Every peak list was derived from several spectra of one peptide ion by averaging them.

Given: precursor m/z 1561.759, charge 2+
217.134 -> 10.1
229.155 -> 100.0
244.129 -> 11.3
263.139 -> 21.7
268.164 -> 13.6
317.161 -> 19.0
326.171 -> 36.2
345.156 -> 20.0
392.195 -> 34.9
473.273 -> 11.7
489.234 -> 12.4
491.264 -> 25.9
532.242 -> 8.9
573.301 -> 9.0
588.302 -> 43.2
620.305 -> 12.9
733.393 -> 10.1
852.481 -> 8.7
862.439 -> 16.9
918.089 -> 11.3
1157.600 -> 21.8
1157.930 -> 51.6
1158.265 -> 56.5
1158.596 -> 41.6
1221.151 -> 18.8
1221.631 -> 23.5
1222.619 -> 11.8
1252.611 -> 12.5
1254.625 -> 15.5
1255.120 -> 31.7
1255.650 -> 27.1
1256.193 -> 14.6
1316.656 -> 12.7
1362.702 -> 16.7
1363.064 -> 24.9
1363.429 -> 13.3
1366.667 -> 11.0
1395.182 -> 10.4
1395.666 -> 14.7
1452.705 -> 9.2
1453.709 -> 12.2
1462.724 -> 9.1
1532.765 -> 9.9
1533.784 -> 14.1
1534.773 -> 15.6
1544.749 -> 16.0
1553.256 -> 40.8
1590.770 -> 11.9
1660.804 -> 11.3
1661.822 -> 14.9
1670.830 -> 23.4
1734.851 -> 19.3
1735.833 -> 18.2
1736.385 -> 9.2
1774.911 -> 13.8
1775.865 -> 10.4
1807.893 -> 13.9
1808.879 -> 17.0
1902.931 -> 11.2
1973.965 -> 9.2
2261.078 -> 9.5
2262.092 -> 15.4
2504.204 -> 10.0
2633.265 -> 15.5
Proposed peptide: LTAITDWTAEN[Deamidated]VHHAIQATADELEVGMGK
Confidence in the match: 0.90
Matched intensity: 33%; Bond coverage: 13 of 28; Order not shown by the fragments: L1-D6, W7-V12, T19-D21, G26-K29
Peaks accounted for:
217.134 -> 10.1 [?]
229.155 -> 100.0 [?]
244.129 -> 11.3 [ATA internal]
263.139 -> 21.7 [?]
268.164 -> 13.6 [b(3)-H2O]
317.161 -> 19.0 [y(3)-H2O]
326.171 -> 36.2 [?]
345.156 -> 20.0 [VGMG internal]
392.195 -> 34.9 [y(4)]
473.273 -> 11.7 [?]
489.234 -> 12.4 [?]
491.264 -> 25.9 [y(5)]
532.242 -> 8.9 [?]
573.301 -> 9.0 [?]
588.302 -> 43.2 [?]
620.305 -> 12.9 [y(6)]
733.393 -> 10.1 [y(7)]
852.481 -> 8.7 [?]
862.439 -> 16.9 [y(8)]
918.089 -> 11.3 [?]
1157.600 -> 21.8 [?]
1157.930 -> 51.6 [?]
1158.265 -> 56.5 [?]
1158.596 -> 41.6 [?]
1221.151 -> 18.8 [?]
1221.631 -> 23.5 [?]
1222.619 -> 11.8 [?]
1252.611 -> 12.5 [?]
1254.625 -> 15.5 [y(23) 2+]
1255.120 -> 31.7 [y(23) 2+ M+1]
1255.650 -> 27.1 [?]
1256.193 -> 14.6 [?]
1316.656 -> 12.7 [b(12)]
1362.702 -> 16.7 [?]
1363.064 -> 24.9 [?]
1363.429 -> 13.3 [?]
1366.667 -> 11.0 [?]
1395.182 -> 10.4 [?]
1395.666 -> 14.7 [?]
1452.705 -> 9.2 [?]
1453.709 -> 12.2 [b(13)]
1462.724 -> 9.1 [?]
1532.765 -> 9.9 [y(15)]
1533.784 -> 14.1 [y(15) M+1]
1534.773 -> 15.6 [y(15) M+2]
1544.749 -> 16.0 [?]
1553.256 -> 40.8 [p-NH3 2+]
1590.770 -> 11.9 [b(14)]
1660.804 -> 11.3 [?]
1661.822 -> 14.9 [b(15)]
1670.830 -> 23.4 [?]
1734.851 -> 19.3 [?]
1735.833 -> 18.2 [?]
1736.385 -> 9.2 [?]
1774.911 -> 13.8 [b(16)]
1775.865 -> 10.4 [?]
1807.893 -> 13.9 [?]
1808.879 -> 17.0 [?]
1902.931 -> 11.2 [b(17)]
1973.965 -> 9.2 [b(18)]
2261.078 -> 9.5 [b(21)]
2262.092 -> 15.4 [b(21) M+1]
2504.204 -> 10.0 [?]
2633.265 -> 15.5 [?]

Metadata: Sample organism: Escherichia coli. Fragmentation by HCD.